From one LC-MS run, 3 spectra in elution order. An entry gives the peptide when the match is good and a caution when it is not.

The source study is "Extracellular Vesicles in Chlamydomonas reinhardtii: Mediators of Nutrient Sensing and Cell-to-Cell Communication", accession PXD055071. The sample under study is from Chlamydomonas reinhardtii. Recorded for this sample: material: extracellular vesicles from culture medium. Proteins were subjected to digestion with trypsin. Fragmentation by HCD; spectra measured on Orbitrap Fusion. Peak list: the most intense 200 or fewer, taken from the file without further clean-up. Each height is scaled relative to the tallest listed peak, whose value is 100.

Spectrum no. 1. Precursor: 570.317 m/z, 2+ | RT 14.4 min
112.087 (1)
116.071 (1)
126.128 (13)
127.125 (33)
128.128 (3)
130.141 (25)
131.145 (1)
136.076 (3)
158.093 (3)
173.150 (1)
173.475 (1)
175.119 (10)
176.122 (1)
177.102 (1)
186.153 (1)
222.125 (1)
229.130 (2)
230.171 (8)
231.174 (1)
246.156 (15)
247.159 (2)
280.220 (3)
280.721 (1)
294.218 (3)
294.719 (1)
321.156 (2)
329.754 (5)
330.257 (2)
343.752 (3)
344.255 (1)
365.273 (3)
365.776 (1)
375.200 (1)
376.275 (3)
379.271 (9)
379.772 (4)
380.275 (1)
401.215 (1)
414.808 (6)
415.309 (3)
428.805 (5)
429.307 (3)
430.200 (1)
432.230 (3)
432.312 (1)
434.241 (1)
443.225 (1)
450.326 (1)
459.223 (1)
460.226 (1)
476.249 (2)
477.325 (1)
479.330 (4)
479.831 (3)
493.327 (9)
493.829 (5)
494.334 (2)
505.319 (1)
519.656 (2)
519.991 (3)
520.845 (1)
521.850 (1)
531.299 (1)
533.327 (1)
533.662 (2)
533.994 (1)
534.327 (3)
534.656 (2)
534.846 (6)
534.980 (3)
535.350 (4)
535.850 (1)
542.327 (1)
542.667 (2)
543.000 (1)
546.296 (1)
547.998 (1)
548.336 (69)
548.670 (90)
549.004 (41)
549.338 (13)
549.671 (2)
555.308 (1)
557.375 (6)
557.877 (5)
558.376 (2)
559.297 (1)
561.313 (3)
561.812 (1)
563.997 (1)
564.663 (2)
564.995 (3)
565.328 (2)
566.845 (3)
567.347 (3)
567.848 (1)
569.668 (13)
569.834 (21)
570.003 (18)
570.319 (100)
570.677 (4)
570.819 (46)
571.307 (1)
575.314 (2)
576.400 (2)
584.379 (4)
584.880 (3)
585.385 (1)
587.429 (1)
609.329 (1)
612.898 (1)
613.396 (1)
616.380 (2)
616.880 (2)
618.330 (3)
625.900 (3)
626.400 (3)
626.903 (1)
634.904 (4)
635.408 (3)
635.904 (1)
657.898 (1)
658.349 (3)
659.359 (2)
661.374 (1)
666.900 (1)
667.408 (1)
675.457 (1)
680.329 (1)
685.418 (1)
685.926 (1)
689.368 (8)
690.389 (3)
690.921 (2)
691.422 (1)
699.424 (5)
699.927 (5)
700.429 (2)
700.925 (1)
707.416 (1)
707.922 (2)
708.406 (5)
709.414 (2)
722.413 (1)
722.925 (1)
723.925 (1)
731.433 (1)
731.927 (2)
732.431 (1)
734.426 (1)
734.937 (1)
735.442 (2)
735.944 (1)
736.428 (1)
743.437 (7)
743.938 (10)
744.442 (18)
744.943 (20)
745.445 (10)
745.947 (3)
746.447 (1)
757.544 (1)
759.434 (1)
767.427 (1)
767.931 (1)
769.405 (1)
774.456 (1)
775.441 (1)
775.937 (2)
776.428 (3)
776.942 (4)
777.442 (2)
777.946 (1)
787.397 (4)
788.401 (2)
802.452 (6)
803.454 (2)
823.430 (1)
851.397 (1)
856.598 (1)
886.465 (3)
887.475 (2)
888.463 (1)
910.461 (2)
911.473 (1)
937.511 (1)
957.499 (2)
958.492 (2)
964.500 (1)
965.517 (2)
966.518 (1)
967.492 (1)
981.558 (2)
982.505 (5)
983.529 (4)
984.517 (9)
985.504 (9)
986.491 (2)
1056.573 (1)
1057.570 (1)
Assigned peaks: 175.119 -> y1, 708.406 -> y6, 823.430 -> y7, 432.230 -> b2, 531.299 -> b3, 618.330 -> b4, 689.368 -> b5, 802.452 -> b6, 965.517 -> b7, 158.093 -> y1-NH3, 321.156 -> y2-NH3, 434.241 -> y3-NH3, 690.389 -> y6-H2O, 661.374 -> a5, 774.456 -> a6, 561.313 -> prec-H2O(2+), 570.319 -> prec(2+), 112.087 -> R-NH3 immonium, 136.076 -> Y immonium, 230.171 -> intact tag, 126.128 -> tag reporter, 127.125 -> tag reporter, 128.128 -> tag reporter, 130.141 -> tag reporter, 131.145 -> tag reporter, 176.122 -> y1+i, 231.174 -> intact tag+i, 561.812 -> prec-H2O(2+)+i, 570.819 -> prec(2+)+i, 709.414 -> y6+i, 803.454 -> b6+i, 966.518 -> b7+i
Call: [TMT6plex]-SDVSALYR
Match confidence: fairly high, 85%
Lower-ranked matches: nothing close
Looks chimeric with: [TMT6plex]-K[TMT6plex]VAVEM[Oxidation]VTEAR (3+, m/z 569.67): 246.156 -> y2, 375.200 -> y3, 476.249 -> y4, 575.314 -> y5, 851.397 -> y7, 856.598 -> b4

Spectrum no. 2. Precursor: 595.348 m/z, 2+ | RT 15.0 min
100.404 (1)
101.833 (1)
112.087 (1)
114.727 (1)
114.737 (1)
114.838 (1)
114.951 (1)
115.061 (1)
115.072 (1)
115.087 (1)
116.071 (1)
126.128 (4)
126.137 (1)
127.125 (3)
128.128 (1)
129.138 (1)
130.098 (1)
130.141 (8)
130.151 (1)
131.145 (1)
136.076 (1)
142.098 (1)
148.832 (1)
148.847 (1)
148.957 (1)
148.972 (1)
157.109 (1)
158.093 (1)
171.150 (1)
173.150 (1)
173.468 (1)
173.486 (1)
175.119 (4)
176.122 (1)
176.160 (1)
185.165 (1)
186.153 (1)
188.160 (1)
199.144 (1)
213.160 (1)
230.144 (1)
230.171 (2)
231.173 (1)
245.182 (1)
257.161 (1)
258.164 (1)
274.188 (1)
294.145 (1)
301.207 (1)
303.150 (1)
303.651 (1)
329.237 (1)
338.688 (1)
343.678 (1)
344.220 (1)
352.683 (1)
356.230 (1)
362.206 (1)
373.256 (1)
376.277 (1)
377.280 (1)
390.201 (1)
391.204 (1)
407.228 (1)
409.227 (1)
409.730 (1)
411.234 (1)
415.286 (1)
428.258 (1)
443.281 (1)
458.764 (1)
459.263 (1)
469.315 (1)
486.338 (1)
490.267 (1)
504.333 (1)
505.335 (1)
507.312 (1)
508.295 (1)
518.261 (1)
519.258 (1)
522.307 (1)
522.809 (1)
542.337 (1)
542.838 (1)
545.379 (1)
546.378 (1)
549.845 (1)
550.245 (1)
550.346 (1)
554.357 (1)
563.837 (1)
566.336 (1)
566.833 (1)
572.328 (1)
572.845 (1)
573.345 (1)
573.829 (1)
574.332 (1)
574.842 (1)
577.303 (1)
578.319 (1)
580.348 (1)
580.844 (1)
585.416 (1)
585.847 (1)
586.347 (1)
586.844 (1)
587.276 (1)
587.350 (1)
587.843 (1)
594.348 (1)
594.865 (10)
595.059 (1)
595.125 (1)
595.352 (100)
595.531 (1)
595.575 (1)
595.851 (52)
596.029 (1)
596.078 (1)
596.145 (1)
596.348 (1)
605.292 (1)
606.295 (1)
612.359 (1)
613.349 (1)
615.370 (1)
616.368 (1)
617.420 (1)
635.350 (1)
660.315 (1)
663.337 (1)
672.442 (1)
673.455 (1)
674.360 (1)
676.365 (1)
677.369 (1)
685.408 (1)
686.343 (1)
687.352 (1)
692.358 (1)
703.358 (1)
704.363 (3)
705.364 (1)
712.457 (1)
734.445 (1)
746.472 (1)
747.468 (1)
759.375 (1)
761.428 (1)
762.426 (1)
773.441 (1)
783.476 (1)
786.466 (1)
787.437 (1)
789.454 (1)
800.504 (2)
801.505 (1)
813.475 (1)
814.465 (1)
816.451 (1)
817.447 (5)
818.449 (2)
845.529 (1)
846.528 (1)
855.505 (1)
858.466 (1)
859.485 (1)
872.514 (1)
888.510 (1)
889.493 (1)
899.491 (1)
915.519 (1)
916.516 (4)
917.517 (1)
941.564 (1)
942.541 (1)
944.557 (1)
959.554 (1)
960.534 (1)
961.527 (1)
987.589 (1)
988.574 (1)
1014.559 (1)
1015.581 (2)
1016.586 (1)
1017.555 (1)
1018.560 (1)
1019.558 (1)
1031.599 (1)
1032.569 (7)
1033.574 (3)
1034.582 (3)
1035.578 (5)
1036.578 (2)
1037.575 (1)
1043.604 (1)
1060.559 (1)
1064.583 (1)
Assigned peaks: 175.119 -> y1, 274.188 -> y2, 373.256 -> y3, 486.338 -> y4, 585.416 -> y5, 672.442 -> y6, 800.504 -> y7, 390.201 -> b1, 518.261 -> b2, 605.292 -> b3, 704.363 -> b4, 817.447 -> b5, 916.516 -> b6, 1015.581 -> b7, 157.109 -> y1-H2O, 158.093 -> y1-NH3, 257.161 -> y2-NH3, 356.230 -> y3-NH3, 469.315 -> y4-NH3, 783.476 -> y7-NH3, 587.276 -> b3-H2O, 686.343 -> b4-H2O, 899.491 -> b6-NH3, 362.206 -> a1, 490.267 -> a2, 577.303 -> a3, 676.365 -> a4, 789.454 -> a5, 987.589 -> a7, 586.347 -> prec-H2O(2+), 586.844 -> prec-NH3(2+), 595.352 -> prec(2+), 171.150 -> int. VV-CO, 185.165 -> int. VL-CO, 199.144 -> int. VV, 213.160 -> int. VL, 112.087 -> R-NH3 immonium, 230.171 -> intact tag, 126.128 -> tag reporter, 127.125 -> tag reporter, 128.128 -> tag reporter, 129.138 -> tag reporter, 130.141 -> tag reporter, 131.145 -> tag reporter, 176.122 -> y1+i, 231.173 -> intact tag+i, 258.164 -> y2-NH3+i, 391.204 -> b1+i, 587.350 -> prec-NH3(2+)+i, 595.851 -> prec(2+)+i, 606.295 -> b3+i, 677.369 -> a4+i, 687.352 -> b4-H2O+i, 705.364 -> b4+i, 801.505 -> y7+i, 818.449 -> b5+i, 917.517 -> b6+i, 1016.586 -> b7+i
Call: [TMT6plex]-C[Carbamidomethyl]QSVLVVR
Match confidence: high, 98%
Lower-ranked matches: nothing close

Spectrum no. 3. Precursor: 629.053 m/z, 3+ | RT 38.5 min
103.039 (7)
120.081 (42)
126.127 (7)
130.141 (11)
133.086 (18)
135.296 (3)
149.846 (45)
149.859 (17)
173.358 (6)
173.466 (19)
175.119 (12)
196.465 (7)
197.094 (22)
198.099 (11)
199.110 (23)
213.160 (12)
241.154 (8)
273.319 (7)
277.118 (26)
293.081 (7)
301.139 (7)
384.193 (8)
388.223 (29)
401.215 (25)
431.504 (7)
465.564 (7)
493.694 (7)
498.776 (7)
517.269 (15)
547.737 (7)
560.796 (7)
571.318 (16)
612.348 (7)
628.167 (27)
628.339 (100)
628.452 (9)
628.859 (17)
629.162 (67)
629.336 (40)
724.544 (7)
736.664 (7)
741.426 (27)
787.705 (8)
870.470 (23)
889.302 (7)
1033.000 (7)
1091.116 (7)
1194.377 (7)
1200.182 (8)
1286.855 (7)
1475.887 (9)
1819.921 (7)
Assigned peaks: none
Call: no reliable match